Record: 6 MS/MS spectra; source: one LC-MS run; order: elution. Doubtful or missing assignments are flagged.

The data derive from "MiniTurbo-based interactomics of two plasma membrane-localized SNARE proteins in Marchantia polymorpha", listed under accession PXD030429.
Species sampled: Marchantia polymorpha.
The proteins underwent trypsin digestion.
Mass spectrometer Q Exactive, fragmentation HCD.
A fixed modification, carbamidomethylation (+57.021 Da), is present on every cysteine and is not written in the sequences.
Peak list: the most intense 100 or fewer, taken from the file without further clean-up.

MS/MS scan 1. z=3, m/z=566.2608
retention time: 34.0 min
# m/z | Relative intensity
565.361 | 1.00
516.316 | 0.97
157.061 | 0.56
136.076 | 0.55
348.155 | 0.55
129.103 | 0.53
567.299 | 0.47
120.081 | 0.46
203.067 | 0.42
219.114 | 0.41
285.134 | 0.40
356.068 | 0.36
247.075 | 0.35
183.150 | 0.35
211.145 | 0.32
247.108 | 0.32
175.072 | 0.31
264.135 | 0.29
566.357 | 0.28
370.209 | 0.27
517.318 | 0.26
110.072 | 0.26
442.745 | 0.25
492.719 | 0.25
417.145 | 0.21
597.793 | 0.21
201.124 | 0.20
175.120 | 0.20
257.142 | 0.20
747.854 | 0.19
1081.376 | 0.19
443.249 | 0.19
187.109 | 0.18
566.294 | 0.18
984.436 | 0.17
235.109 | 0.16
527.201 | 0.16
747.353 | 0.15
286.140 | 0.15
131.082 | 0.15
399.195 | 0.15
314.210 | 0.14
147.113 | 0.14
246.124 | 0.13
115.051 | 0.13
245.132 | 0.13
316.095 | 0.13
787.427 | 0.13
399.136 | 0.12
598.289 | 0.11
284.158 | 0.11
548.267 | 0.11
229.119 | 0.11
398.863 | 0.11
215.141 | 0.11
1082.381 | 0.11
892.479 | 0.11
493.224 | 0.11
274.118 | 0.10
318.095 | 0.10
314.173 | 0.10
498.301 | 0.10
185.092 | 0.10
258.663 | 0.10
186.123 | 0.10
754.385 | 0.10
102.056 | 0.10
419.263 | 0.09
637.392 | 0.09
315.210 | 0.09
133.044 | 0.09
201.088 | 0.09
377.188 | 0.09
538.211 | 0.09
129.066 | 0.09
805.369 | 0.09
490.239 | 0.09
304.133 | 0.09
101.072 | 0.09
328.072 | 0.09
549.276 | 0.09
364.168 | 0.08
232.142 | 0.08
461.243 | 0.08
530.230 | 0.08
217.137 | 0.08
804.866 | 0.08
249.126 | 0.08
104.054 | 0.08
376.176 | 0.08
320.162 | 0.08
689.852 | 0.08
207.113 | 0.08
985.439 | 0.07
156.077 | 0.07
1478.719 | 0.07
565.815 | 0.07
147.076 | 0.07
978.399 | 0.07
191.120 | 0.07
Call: SDDSFDHNYVPSGKK isolated at M+1 - 99%
Annotation:
110.072,immonium H
120.081,immonium F
129.103,y1-H2O
136.076,immonium Y
147.113,y1
175.072,a2
203.067,b2
258.663,y5++
315.210,y3-NH3
318.095,b3
370.209,PSGK internal
419.263,y4
498.301,y5-H2O
516.316,y5
517.318,y5 isotope
689.852,y12++
747.353,y13++
747.854,y13++ isotope
804.866,y14++
805.369,y14++ isotope
892.479,y8
1081.376,b9
1082.381,b9 isotope

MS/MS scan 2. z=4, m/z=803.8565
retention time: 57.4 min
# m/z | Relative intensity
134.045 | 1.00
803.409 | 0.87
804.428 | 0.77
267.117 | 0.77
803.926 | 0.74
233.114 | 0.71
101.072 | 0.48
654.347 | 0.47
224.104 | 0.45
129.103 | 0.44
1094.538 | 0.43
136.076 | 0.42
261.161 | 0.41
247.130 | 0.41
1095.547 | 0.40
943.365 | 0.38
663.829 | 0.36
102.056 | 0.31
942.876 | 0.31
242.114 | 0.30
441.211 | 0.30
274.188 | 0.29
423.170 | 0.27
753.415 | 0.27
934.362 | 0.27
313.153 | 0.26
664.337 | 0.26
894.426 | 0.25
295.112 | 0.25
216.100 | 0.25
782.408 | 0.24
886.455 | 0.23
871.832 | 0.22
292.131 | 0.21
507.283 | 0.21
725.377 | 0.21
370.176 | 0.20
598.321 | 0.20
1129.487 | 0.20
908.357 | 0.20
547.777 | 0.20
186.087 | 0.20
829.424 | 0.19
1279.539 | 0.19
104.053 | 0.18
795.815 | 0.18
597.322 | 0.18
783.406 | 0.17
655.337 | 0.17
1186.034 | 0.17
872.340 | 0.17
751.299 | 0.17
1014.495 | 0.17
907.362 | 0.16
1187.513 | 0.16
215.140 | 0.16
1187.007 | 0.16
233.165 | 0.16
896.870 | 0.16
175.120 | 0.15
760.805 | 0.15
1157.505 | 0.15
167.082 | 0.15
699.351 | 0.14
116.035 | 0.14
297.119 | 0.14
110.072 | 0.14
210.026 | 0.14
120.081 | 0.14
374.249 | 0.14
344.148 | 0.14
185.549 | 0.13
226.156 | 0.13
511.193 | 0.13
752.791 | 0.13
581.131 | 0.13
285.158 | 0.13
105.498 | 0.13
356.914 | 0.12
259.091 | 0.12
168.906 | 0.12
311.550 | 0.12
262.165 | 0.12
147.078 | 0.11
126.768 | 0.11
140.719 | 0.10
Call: MYQGGAGGPPTGHADDDDAAPSGAGAGPKIEEVD isolated at M+2 - 90%
Annotation:
101.072,immonium Q
102.056,immonium E
104.053,immonium M
110.072,immonium H
116.035,y1-H2O
134.045,y1
136.076,immonium Y
186.087,GGA internal
216.100,SGA internal
224.104,PSG-H2O internal
233.114,y2
242.114,PSG internal
267.117,a2
295.112,b2
313.153,APSG internal
344.148,y3-H2O
423.170,b3
441.211,PSGAGA internal
597.322,PKIEE internal
598.321,PKIEE internal isotope
663.829,y14++
699.351,y15++
829.424,y7
871.832,b18++
872.340,b18++ isotope
886.455,y8
907.362,b19++
934.362,b20-NH3++
942.876,b20++

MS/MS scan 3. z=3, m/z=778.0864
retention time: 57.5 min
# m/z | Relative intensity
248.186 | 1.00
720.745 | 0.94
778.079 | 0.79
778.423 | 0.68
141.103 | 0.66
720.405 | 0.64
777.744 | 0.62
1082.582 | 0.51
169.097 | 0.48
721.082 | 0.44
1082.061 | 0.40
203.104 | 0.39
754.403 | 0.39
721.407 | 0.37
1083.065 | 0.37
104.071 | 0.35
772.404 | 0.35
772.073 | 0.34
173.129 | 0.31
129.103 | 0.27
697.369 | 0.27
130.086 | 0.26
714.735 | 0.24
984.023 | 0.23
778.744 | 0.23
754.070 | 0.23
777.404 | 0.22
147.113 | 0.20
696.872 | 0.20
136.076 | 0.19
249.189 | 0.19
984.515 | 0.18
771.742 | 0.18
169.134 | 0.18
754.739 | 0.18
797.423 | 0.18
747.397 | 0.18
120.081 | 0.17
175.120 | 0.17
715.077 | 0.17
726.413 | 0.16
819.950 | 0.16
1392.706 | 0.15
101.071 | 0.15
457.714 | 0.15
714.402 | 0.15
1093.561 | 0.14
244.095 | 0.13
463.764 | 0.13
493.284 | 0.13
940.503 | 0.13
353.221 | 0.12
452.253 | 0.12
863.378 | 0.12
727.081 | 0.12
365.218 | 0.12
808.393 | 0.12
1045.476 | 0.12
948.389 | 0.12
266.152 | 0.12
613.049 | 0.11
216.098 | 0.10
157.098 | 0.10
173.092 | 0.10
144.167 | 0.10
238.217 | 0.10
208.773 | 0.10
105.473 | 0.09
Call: APPVSSSIVTPTGGPGPGAGNNKLR isolated at M+1 - 90%
Annotation:
141.103,a2
169.097,b2
175.120,y1
216.098,TGG internal
266.152,b3
365.218,b4
452.253,b5
463.764,y9++
696.872,y15++
697.369,y15++ isotope
747.397,y16++
754.070,y24+++
754.403,y24+++ isotope
754.739,y24+++ 2nd isotope
771.742,precursor-H2O+++
772.073,precursor-NH3+++
772.404,precursor-NH3+++ isotope
940.503,y20++
984.023,y21++

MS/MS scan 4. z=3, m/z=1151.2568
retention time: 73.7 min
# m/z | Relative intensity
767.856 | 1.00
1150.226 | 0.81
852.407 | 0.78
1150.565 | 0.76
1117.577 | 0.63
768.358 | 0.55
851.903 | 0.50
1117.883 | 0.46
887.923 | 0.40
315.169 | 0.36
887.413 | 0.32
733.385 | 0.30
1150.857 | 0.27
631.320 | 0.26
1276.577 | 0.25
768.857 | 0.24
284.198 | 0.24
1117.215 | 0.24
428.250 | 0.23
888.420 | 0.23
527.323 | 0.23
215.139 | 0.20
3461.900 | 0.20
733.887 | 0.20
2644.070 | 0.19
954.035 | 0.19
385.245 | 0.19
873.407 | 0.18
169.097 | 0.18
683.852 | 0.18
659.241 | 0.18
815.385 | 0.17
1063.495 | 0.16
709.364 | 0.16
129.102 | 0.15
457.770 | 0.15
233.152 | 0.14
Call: ISGAVVETPQQQQVIVAPAPGNSSSSSSIGGGGVER isolated at M+1 - 60%
Annotation:
284.198,IVA internal
315.169,SGAV internal
428.250,b5
527.323,b6
631.320,y7
709.364,PQQQQV internal
767.856,y17++
768.358,y17++ isotope
768.857,y17++ 2nd isotope
851.903,y19++
852.407,y19++ isotope
887.413,y20++
887.923,y20++ isotope
888.420,y20++ 2nd isotope

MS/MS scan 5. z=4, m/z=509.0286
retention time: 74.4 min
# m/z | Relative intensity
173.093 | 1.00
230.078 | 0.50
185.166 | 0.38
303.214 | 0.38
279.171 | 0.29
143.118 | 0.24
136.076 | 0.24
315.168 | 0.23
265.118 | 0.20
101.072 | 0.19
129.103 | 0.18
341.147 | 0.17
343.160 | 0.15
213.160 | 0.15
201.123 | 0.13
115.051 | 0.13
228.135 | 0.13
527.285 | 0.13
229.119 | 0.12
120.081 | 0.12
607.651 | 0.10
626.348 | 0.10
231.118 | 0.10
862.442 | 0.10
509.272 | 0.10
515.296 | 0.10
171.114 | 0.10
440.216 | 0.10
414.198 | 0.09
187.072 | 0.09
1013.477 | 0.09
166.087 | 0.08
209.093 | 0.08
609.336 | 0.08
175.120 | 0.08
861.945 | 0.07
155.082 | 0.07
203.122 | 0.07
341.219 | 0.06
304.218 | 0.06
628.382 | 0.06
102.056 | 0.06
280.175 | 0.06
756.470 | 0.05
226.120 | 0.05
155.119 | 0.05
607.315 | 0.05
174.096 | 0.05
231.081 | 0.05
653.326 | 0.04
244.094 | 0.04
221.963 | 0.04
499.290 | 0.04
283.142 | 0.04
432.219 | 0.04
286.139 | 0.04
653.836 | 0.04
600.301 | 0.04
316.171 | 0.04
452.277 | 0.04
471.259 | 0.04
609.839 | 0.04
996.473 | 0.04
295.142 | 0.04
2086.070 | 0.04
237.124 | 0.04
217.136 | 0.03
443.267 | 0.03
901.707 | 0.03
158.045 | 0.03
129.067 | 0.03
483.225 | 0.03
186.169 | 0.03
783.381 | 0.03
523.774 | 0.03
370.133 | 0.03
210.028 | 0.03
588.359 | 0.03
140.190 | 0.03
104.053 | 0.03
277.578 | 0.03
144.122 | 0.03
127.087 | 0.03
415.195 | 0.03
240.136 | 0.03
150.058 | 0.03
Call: IVPGADVYDQAFKLPDKR isolated at M+1 - 99%
Annotation:
101.072,immonium Q
120.081,immonium F
136.076,immonium Y
175.120,y1
185.166,a2
186.169,a2 isotope
213.160,b2
226.120,PGA internal
244.094,GAD internal
286.139,ADV internal
303.214,y2
304.218,y2 isotope
341.147,PGAD internal
343.160,GADV internal
440.216,PGADV internal
443.267,y7-H2O++
452.277,y7++
515.296,y4
607.315,y16+++
607.651,y16+++ isotope
609.336,y10++
609.839,y10++ isotope
628.382,y5
756.470,y6
861.945,y15++
862.442,y15++ isotope

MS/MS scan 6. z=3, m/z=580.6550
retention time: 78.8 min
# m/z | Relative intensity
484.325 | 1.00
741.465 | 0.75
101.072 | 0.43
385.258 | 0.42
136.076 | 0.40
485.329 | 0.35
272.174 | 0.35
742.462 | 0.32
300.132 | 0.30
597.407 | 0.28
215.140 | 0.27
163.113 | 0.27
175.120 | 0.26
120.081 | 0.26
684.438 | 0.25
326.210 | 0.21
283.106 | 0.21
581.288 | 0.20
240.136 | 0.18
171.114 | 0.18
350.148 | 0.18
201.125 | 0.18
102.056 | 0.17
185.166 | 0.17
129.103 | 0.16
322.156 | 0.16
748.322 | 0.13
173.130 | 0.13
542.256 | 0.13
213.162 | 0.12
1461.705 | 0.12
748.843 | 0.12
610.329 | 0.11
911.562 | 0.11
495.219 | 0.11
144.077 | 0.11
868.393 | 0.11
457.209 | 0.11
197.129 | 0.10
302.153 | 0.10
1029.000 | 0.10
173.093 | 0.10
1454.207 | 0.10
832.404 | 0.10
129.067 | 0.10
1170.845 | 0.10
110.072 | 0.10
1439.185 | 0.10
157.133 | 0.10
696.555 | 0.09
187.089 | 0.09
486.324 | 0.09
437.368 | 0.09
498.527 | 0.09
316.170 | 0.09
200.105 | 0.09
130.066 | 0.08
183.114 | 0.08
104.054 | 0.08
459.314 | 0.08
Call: NGQLEAQSGLGSIVLPR isolated at M+1 - 99%
Annotation:
101.072,immonium Q
102.056,immonium E
144.077,a2
171.114,GL internal
173.130,SI-CO internal
175.120,y1
183.114,SI-H2O internal
185.166,IV-CO internal
200.105,AQ internal
201.125,SI internal
213.162,IV internal
272.174,y2
283.106,b3-NH3
300.132,b3
385.258,y3
484.325,y4
485.329,y4 isotope
542.256,b5
597.407,y5
684.438,y6
741.465,y7
742.462,y7 isotope
868.393,b9-NH3
911.562,y9